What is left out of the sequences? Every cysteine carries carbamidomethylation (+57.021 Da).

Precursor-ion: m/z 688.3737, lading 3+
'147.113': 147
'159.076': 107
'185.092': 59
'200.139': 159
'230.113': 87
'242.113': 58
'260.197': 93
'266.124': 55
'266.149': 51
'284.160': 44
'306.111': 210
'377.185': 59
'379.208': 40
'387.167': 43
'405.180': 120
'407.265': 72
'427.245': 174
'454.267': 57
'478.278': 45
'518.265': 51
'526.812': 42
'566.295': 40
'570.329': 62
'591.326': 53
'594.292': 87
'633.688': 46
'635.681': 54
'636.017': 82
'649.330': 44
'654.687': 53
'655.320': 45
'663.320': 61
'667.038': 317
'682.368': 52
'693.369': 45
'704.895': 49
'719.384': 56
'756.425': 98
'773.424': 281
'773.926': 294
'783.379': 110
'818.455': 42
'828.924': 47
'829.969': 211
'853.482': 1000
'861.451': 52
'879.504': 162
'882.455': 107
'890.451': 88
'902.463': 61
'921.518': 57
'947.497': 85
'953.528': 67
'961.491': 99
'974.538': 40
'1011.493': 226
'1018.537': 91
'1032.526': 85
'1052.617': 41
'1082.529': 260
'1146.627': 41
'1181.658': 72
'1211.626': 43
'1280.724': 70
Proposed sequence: TGM[Oxidation]VIHQVEAKPSVYFIK
Assignment confidence: almost certain
Mods: oxidation on M3
Elemental formula: C95H151N23O26S
Matched intensity: 87%
Measured neutral mass: 2062.099 Da
Ion assignments: y1 (147.113) | y2 (260.197) | y3 (407.265) | y4 (570.329) | y6 (756.425) | y7 (853.482) | y7^2+ (427.245) | y9 (1052.617) | y9^2+ (526.812) | y10 (1181.658) | y10^2+ (591.326) | y11 (1280.724) | y12^2+ (704.895) | y13^2+ (773.424) | y14^2+ (829.969) | y15^2+ (879.504) | y16^3+ (635.681) | y17^3+ (654.687) | b2 (159.076) | b3 (306.111) | b4 (405.180) | b5 (518.265) | b6 (655.320) | b7 (783.379) | b8 (882.455) | b9 (1011.493) | b10 (1082.529) | b15^2+ (828.924) | b16^2+ (902.463) | b3-CH4SO (242.113) | b4-H2O (387.167) | b5-CH4SO (454.267) | b7-CH4SO (719.384) | b8-CH4SO (818.455) | b9-CH4SO (947.497) | b10-CH4SO (1018.537) | b11-CH4SO (1146.627) | a4 (377.185) | prec-CH4SO^3+ (667.038) | prec-H2O^3+ (682.368) | internal PS (185.092) | internal AK (200.139) | internal HQ (266.124) | internal PSV-H2O (266.149) | internal PSV (284.160) | internal IHQ (379.208) | internal VIHQ (478.278) | internal PSVYF (594.292) | y16^3+ M+1 (636.017) | y13^2+ M+1 (773.926)
Probably mixed in: SAALAANLMNSGVR (2+), giving b3 (230.113) | y6 (663.320) | y8 (890.451) | y9 (961.491) | y10 (1032.526)

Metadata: Sample from Homo sapiens. SILAC-labelled A549 cells stimulated with TNF-alpha; tryptic digests enriched for phosphopeptides (TiO2) or diGly peptides (anti-K-GG, SCX fractions); FLAG-TNF receptor complex pull-downs separated by SDS-PAGE with in-gel digestion; LC-MS/MS on Q Exactive. Recorded for this sample: strain: A549; material: cells; treatment: TNF-alpha; extract: FLAG-TNF receptor complex pull-down, in-gel digestion; method: SILAC labelling; fraction: 7. Digestion of the proteins employed trypsin. MS2 fragmentation method: HCD.